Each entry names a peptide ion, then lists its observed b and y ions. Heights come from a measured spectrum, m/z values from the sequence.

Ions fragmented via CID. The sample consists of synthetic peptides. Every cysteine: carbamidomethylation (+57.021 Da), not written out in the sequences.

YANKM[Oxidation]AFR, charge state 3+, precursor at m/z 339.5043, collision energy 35
"235.108","18" [b2]
"239.126","3" [b4++]
"270.634","4" [y4++]
"312.644","12" [b5++]
"322.187","10" [y2]
"334.681","3" [y5++]
"348.163","1" [b6++]
"391.703","100" [y6++]
"393.224","13" [y3]
"427.221","83" [y7++]
"477.246","4" [b4]
"540.260","2" [y4]

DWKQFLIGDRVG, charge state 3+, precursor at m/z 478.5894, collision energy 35
"215.608","3" [b3++]
"302.114","7" [b2]
"308.674","31" [y6++]
"331.209","13" [y3]
"353.171","3" [b5++]
"365.216","8" [y7++]
"409.713","54" [b6++]
"430.208","3" [b3]
"438.751","3" [y8++]
"446.236","16" [y4]
"466.255","77" [b7++]
"494.766","5" [b8++]
"503.257","100" [y5]
"558.267","3" [b4]
"566.827","18" [y10++]
"616.341","51" [y6]
"630.330","5" [b10++]
"659.867","3" [y11++]
"679.864","5" [b11++]
"705.336","7" [b5]
"729.425","2" [y7]
"818.420","30" [b6]

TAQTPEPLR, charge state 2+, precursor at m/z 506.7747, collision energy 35
"173.092","4" [b2]
"175.119","2" [y1]
"301.151","7" [b3]
"306.179","9" [y5++]
"356.703","3" [y6++]
"385.256","17" [y3]
"402.198","54" [b4]
"420.732","77" [y7++]
"456.251","2" [y8++]
"611.351","100" [y5]
"628.294","4" [b6]
"712.399","42" [y6]
"838.430","2" [b8]
"840.457","13" [y7]

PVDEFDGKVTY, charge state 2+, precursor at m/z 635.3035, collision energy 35
"182.081","5" [y1]
"197.128","7" [b2]
"283.129","40" [y2]
"284.160","5" [y5++]
"312.155","18" [b3]
"341.674","1" [y6++]
"382.197","6" [y3]
"441.198","20" [b4]
"444.709","2" [b8++]
"479.729","10" [y8++]
"494.243","14" [b9++]
"510.292","7" [y4]
"537.243","1" [y9++]
"544.767","100" [b10++]
"567.314","36" [y5]
"588.266","19" [b5]
"682.341","27" [y6]
"703.293","44" [b6]
"760.315","5" [b7]
"829.409","31" [y7]
"888.410","29" [b8]
"958.452","20" [y8]
"987.478","61" [b9]
"1073.479","61" [y9]
"1088.526","23" [b10]
"1172.547","4" [y10]

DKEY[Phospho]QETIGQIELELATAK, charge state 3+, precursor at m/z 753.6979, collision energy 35
"218.150","2" [y2]
"244.129","2" [b2]
"316.684","1" [y6++]
"319.198","37" [y3]
"372.634","6" [b5++]
"373.172","4" [b3]
"390.235","15" [y4]
"437.155","2" [b6++]
"487.679","8" [b7++]
"494.290","7" [y9++]
"503.319","15" [y5]
"544.221","16" [b8++]
"558.319","5" [y10++]
"572.732","7" [b9++]
"586.830","7" [y11++]
"616.201","3" [b4]
"632.361","25" [y6]
"636.761","37" [b10++]
"643.372","6" [y12++]
"693.303","73" [b11++]
"744.260","36" [b5]
"745.445","38" [y7]
"757.824","2" [b12++]
"758.417","2" [y14++]
"814.366","21" [b13++]
"822.446","6" [y15++]
"873.303","7" [b6]
"874.488","73" [y8]
"878.888","16" [b14++]
"935.430","23" [b15++]
"943.961","4" [y16++]
"970.948","100" [b16++]
"974.350","17" [b7]
"987.572","17" [y9]
"1008.482","6" [y17++]
"1021.472","19" [b17++]
"1056.990","8" [b18++]
"1072.530","4" [y18++]
"1087.434","19" [b8]
"1115.631","7" [y10]
"1144.456","6" [b9]
"1172.652","16" [y11]
"1272.514","9" [b10]
"1285.736","1" [y12]
"1385.599","2" [b11]
"1386.784","2" [y13]

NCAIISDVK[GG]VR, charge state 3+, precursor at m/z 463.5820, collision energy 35
"175.119","11" [y1]
"258.666","11" [y3++]
"274.187","31" [y2]
"275.081","29" [b2]
"308.200","25" [y4++]
"346.118","26" [b3]
"365.714","16" [y5++]
"409.230","32" [y6++]
"516.325","63" [y3]
"522.314","32" [y8++]
"558.279","100" [b9++]
"572.286","49" [b5]
"607.814","2" [b10++]
"615.394","12" [y4]
"637.848","35" [y10++]
"659.318","9" [b6]
"730.421","9" [y5]
"774.345","21" [b7]
"817.453","13" [y6]
"873.413","4" [b8]
"930.537","2" [y7]

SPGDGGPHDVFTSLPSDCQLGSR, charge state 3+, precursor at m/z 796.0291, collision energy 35
"319.172","3" [y3]
"357.140","1" [b4]
"432.257","2" [y4]
"510.232","46" [y9++]
"533.733","2" [b11++]
"560.315","2" [y5]
"566.774","3" [y10++]
"584.257","9" [b12++]
"610.290","2" [y11++]
"627.773","7" [b13++]
"660.814","4" [y12++]
"684.315","48" [b14++]
"705.295","1" [b8]
"720.346","4" [y6]
"732.841","5" [b15++]
"734.348","2" [y13++]
"776.357","6" [b16++]
"783.883","8" [y14++]
"833.871","2" [b17++]
"835.373","3" [y7]
"913.886","2" [b18++]
"919.390","3" [b10]
"922.405","5" [y8]
"958.452","2" [y17++]
"977.915","2" [b19++]
"1015.473","1" [y19++]
"1019.457","100" [y9]
"1034.458","5" [b20++]
"1062.968","3" [b21++]
"1066.459","3" [b11]
"1101.498","2" [y21++]
"1106.484","2" [b22++]
"1132.542","2" [y10]
"1167.506","1" [b12]
"1219.574","4" [y11]
"1254.539","2" [b13]
"1320.621","1" [y12]
"1367.623","13" [b14]

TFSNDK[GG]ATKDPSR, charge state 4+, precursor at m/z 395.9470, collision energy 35
"180.106","4" [y3++]
"237.619","1" [y4++]
"249.123","10" [b2]
"262.151","1" [y2]
"301.666","2" [y5++]
"339.521","8" [y8+++]
"352.190","7" [y6++]
"359.204","14" [y3]
"369.852","1" [b9+++]
"377.863","7" [y9+++]
"387.709","26" [y7++]
"408.195","9" [b10+++]
"415.878","3" [y10+++]
"439.704","18" [b7++]
"444.888","100" [y11+++]
"450.198","1" [b4]
"474.231","3" [y4]
"490.228","9" [b8++]
"493.911","15" [y12+++]
"508.778","5" [y8++]
"565.225","2" [b5]
"566.291","5" [y9++]
"611.789","2" [b10++]
"623.313","1" [y10++]

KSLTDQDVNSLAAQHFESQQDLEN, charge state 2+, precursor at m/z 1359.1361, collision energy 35
"545.293","22" [b5]
"618.273","3" [y5]
"673.352","4" [b6]
"723.318","1" [y12++]
"758.837","2" [y13++]
"788.378","20" [b7]
"833.364","4" [y7]
"878.437","2" [b16++]
"887.447","13" [b8]
"942.958","4" [b17++]
"962.406","2" [y8]
"965.451","1" [y17++]
"986.474","3" [b18++]
"1001.490","13" [b9]
"1050.503","9" [b19++]
"1086.993","2" [y19++]
"1088.522","7" [b10]
"1109.475","7" [y9]
"1114.533","26" [b20++]
"1144.507","4" [y20++]
"1172.046","90" [b21++]
"1195.031","2" [y21++]
"1201.606","25" [b11]
"1228.588","46" [b22++]
"1246.533","25" [y10]
"1251.573","1" [y22++]
"1272.643","30" [b12]
"1293.109","100" [b23++]
"1295.089","16" [y23++]
"1343.680","16" [b13]

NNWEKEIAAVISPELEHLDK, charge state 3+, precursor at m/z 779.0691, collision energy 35
"229.093","1" [b2]
"256.645","1" [y4++]
"262.140","7" [y2]
"375.224","5" [y3]
"401.180","1" [b6++]
"415.172","3" [b3]
"442.230","4" [y7++]
"457.722","4" [b7++]
"490.756","48" [y8++]
"493.241","4" [b8++]
"512.283","12" [y4]
"528.759","16" [b9++]
"534.272","47" [y9++]
"544.215","4" [b4]
"578.293","41" [b10++]
"590.814","27" [y10++]
"634.835","13" [b11++]
"640.348","9" [y11++]
"641.325","19" [y5]
"672.310","12" [b5]
"675.867","17" [y12++]
"678.351","18" [b12++]
"711.385","12" [y13++]
"726.878","16" [b13++]
"754.409","25" [y6]
"767.927","58" [y14++]
"791.399","3" [b14++]
"801.353","10" [b6]
"832.449","22" [y15++]
"847.941","6" [b15++]
"883.452","11" [y7]
"896.496","5" [y16++]
"912.462","8" [b16++]
"914.437","15" [b7]
"961.017","5" [y17++]
"980.505","100" [y8]
"985.474","11" [b8]
"1037.534","28" [b18++]
"1054.057","3" [y18++]
"1056.511","30" [b9]
"1067.537","82" [y9]
"1095.047","7" [b19++]
"1111.079","3" [y19++]
"1155.579","28" [b10]
"1180.621","35" [y10]
"1268.663","12" [b11]
"1279.689","7" [y11]
"1350.726","2" [y12]
"1355.695","8" [b12]
"1421.763","1" [y13]

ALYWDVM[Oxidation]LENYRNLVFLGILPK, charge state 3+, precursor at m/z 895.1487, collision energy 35
"348.192","5" [b3]
"357.250","9" [y3]
"443.792","4" [y8++]
"470.334","3" [y4]
"500.334","3" [y9++]
"527.355","13" [y5]
"534.271","11" [b4]
"557.355","3" [y10++]
"635.406","11" [y11++]
"640.439","8" [y6]
"649.298","8" [b5]
"716.937","20" [y12++]
"748.366","8" [b6]
"773.959","31" [y13++]
"785.872","17" [b12++]
"787.508","44" [y7]
"838.480","9" [y14++]
"842.893","14" [b13++]
"886.576","100" [y8]
"899.435","7" [b14++]
"948.969","15" [b15++]
"968.540","25" [y16++]
"999.660","4" [y9]
"1008.486","9" [b8]
"1018.074","14" [y17++]
"1022.503","15" [b16++]
"1075.588","87" [y18++]
"1079.046","12" [b17++]
"1107.556","12" [b18++]
"1113.703","12" [y10]
"1137.529","7" [b9]
"1164.098","6" [b19++]
"1168.627","92" [y19++]
"1220.640","23" [b20++]
"1250.159","12" [y20++]
"1251.571","5" [b10]
"1269.804","7" [y11]
"1306.701","14" [y21++]
"1414.635","7" [b11]
"1432.867","5" [y12]
"1546.910","17" [y13]

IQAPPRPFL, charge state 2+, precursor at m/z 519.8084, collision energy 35
"242.150","52" [b2]
"313.187","42" [b3]
"363.719","6" [y6++]
"376.223","5" [y3]
"399.237","3" [y7++]
"454.261","11" [b8++]
"463.266","9" [y8++]
"629.377","4" [y5]
"663.394","5" [b6]
"726.430","72" [y6]
"797.467","100" [y7]

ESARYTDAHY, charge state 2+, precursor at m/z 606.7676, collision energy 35
"182.081","1" [y1]
"288.119","2" [b3]
"319.140","11" [y2]
"354.669","8" [b6++]
"390.177","50" [y3]
"444.220","2" [b4]
"447.701","1" [b8++]
"463.212","5" [y7++]
"498.730","3" [y8++]
"505.204","3" [y4]
"516.231","100" [b9++]
"542.246","12" [y9++]
"708.331","3" [b6]
"769.315","3" [y6]
"823.358","92" [b7]
"894.395","49" [b8]
"925.416","2" [y7]
"1031.454","2" [b9]

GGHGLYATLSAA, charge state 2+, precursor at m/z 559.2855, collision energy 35
"161.092","2" [y2]
"248.124","13" [y3]
"293.143","4" [b6++]
"361.208","9" [y4]
"422.215","9" [b5]
"435.727","11" [b9++]
"462.256","15" [y5]
"479.243","26" [b10++]
"502.264","28" [y10++]
"514.762","100" [b11++]
"530.775","26" [y11++]
"533.293","13" [y6]
"585.278","13" [b6]
"656.315","20" [b7]
"696.356","7" [y7]
"757.363","20" [b8]
"870.447","52" [b9]
"957.479","33" [b10]